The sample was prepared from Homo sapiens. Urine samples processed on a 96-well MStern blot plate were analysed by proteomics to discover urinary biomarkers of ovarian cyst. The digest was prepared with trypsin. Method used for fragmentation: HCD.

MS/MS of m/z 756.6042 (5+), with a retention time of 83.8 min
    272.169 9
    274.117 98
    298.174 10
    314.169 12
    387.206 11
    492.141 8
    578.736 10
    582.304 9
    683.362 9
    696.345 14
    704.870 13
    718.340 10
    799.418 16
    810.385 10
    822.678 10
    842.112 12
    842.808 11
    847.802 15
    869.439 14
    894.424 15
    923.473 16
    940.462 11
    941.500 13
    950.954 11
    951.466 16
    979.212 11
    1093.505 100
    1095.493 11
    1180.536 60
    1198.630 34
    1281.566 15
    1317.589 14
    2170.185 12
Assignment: SWLAELQQWLKPGLKVLSIAQAHSPAFSC(cam)EQVR picked at isotope +1 (probable, 90%)
Mods: carbamidomethylation on C29; Backbone bonds with an ion: 8 of 32; Species: Homo sapiens; Neutral mass: 3777.985 Da (M+1 peak)
Marked peaks:
* 1093.505 = y9
* 1180.536 = y10
* 1317.589 = y11
* 894.424 = y16^2
* 950.954 = y17^2
* 941.500 = y25^3
* 274.117 = b2
* 387.206 = b3
* 683.362 = b11-18^2
* 314.169 = internal LAE